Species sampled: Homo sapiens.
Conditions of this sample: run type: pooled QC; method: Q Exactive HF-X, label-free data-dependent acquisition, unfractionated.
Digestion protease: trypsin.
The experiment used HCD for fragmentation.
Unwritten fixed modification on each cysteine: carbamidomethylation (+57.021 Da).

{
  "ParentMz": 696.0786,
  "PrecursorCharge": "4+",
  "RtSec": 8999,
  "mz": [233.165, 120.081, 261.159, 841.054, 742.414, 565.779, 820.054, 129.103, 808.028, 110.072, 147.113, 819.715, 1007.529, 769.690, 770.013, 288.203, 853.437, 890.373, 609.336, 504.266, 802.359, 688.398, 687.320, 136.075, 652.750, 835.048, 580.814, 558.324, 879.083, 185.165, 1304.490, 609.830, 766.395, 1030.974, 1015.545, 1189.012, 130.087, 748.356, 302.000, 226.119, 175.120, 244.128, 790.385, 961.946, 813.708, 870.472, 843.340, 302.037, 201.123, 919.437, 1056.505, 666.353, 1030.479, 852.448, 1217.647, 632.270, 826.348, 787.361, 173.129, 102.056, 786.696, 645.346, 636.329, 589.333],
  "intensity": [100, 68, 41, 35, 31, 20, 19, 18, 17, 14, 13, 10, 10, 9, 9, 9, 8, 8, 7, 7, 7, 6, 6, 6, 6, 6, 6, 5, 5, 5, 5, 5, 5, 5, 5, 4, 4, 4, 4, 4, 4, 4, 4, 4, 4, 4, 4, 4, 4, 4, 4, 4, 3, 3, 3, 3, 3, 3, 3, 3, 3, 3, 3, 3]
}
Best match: FIVDGW[Trp->Kynurenin]HEM[Oxidation]DAENPLHQPSPSLNK
Estimated confidence: leaning
Runners-up: -
Precursor neutral mass: 2780.285 Da
Assignments: y1 147.113, y5 558.324, y6 645.346, y7 742.414, y8 870.472, y9 1007.529, y9^2+ 504.266, y11 1217.647, y11^2+ 609.336, y12^2+ 666.353, y14^2+ 766.395, y17^2+ 961.946, y18^2+ 1030.479, y18^3+ 687.320, y20^3+ 769.690, y21^3+ 808.028, b2 261.159, b22^3+ 841.054, y1-18 129.103, y1-17 130.087, y2-17 244.128, y8-18 852.448, y8-17 853.437, a2 233.165, int. SL-28 173.129, int. SL 201.123, int. QP 226.119, E immonium 102.056, H immonium 110.072, F immonium 120.081, y18^2+ 13C 1030.974